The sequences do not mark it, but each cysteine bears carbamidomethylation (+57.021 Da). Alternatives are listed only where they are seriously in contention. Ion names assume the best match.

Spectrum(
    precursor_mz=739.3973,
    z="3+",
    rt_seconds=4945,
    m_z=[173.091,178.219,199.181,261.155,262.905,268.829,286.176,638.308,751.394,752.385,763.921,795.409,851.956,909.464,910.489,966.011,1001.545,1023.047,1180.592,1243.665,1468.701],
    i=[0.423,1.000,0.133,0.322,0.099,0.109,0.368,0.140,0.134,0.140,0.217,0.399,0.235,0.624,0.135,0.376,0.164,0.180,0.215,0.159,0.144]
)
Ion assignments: 261.155 y2 +NK, 638.308 y5 +YVD, 751.394 y6 +I, 1001.545 y8 +HI, 1243.665 y9 +K[+114.0429], 795.409 y12++ +SCV, 851.956 y13++ +I, 909.464 y14++ +D, 966.011 y15++ +L, 173.091 b2 +TA, 286.176 b3 +L
Candidates:
* TALLDISCVK[+114.0429]HIIYVDNK (confident)
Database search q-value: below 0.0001 | Taxon: Homo sapiens | Residues whose order the peaks leave open: T1-A2, S7-V9, H11-I12, Y14-D16, N17-K18

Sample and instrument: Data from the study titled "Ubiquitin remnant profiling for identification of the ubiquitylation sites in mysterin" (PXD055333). The analysed material came from Homo sapiens. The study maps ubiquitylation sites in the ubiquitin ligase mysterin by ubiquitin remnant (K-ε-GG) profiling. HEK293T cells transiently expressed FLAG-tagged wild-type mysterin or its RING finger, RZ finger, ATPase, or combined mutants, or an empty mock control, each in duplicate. The sample: strain: HEK293T; material: cells; genotype: mysterin ATPase mutant (K2426A/K2775A) overexpression; extract: K-ε-GG ubiquitin remnant peptide enrichment. Digestion: trypsin. Spectra were recorded on Orbitrap Fusion Lumos using HCD fragmentation.